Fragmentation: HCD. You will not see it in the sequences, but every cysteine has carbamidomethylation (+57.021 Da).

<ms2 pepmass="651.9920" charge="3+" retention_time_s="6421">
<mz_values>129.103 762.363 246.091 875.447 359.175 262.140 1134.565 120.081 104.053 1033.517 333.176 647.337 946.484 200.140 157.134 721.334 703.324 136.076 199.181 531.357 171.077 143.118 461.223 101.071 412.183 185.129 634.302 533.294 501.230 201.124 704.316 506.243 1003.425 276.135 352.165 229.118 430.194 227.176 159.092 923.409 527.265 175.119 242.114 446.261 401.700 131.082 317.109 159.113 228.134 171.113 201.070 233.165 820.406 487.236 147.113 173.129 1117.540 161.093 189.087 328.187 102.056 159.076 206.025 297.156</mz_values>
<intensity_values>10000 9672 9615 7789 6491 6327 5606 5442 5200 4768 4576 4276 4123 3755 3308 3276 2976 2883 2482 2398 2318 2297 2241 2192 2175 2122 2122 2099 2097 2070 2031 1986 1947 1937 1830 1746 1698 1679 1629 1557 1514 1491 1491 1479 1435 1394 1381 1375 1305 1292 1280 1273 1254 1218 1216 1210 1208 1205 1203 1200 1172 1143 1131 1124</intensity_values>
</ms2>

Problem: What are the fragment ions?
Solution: 262.140 is y2, 333.176 is y3, 446.261 is y4, 533.294 is y5, 647.337 is y6, 762.363 is y7, 875.447 is y8, 946.484 is y9, 1033.517 is y10, 1134.565 is y11, 246.091 is b2, 359.175 is b3, 506.243 is b4, 634.302 is b5, 721.334 is b6, 820.406 is b7, 1117.540 is y11-NH3, 703.324 is b6-H2O, 131.082 is internal SA-CO, 157.134 is internal AL-CO, 159.076 is internal SA, 161.093 is internal TS-CO, 171.077 is internal TS-H2O, 173.129 is internal VT-CO, 185.129 is internal AL, 189.087 is internal TS, 200.140 is internal AK, 201.124 is internal VT, 228.134 is internal NL, 229.118 is internal LD, 276.135 is internal FQ, 317.109 is internal DNS, 430.194 is internal LDNS, 101.071 is imm(Q), 104.053 is imm(M), 120.081 is imm(F)

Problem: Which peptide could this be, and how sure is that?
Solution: MNLFQSVTSALDNSLAKD, probability 99%

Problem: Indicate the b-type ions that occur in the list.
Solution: b2, b3, b4, b5, b6 and b7.

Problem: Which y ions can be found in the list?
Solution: y2, y3, y4, y5, y6, y7, y8, y9, y10 and y11.

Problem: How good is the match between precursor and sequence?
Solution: The calculated value is m/z 651.9911, and the resulting error is +1.4 ppm.

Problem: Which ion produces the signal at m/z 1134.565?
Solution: It is y11 at m/z 1134.565: the last 11 residues (TSALDNSLAKD), charge 1+.